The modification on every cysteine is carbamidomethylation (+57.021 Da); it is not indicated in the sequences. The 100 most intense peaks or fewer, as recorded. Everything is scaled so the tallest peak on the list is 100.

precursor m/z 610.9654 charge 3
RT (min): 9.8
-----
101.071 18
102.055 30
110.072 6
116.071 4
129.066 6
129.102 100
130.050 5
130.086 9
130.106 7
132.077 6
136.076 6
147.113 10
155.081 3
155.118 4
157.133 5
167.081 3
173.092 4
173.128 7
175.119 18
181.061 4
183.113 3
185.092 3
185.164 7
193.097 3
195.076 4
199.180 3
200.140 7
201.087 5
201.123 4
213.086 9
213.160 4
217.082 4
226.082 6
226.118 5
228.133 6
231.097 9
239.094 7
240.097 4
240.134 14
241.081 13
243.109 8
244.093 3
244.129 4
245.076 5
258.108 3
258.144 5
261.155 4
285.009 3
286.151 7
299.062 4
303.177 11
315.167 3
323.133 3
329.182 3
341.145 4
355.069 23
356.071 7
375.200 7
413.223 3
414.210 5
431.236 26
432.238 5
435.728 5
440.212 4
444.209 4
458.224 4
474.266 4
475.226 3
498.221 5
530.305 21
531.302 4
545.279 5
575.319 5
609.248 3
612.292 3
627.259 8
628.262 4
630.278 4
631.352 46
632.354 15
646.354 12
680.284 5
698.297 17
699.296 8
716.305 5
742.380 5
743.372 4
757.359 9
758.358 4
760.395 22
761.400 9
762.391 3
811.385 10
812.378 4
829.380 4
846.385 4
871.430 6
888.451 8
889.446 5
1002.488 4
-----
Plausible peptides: {"EEEKEAINQETVQQR": "almost certain, 99%"}
Mods: none | Elemental formula: C74H123N23O31 | Calculated mass: 1829.8755 Da | Intensity explained: 43% | Bond coverage: 9 of 14 | Species: Homo sapiens | Neutral mass: 1829.874 Da
Peak assignments: 101.071 (imm(Q)) | 102.055 (a1) | 175.119 (y1) | 231.097 (a2) | 241.081 (b2-H2O) | 286.151 (y2-NH3) | 303.177 (y2) | 329.182 (int. KEA) | 413.223 (y3-H2O) | 414.210 (y3-NH3) | 431.236 (y3) | 432.238 (y3+i) | 435.728 (y7-H2O^2) | 458.224 (int. EKEA) | 498.221 (b4-H2O) | 530.305 (y4) | 627.259 (b5-H2O) | 628.262 (b5-H2O+i) | 631.352 (y5) | 632.354 (y5+i) | 698.297 (b6-H2O) | 699.296 (b6-H2O+i) | 716.305 (b6) | 742.380 (y6-H2O) | 743.372 (y6-NH3) | 760.395 (y6) | 761.400 (y6+i) | 811.385 (b7-H2O) | 871.430 (y7-NH3) | 888.451 (y7) | 1002.488 (y8)

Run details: The sample is from Homo sapiens. Fragmentation mode: HCD.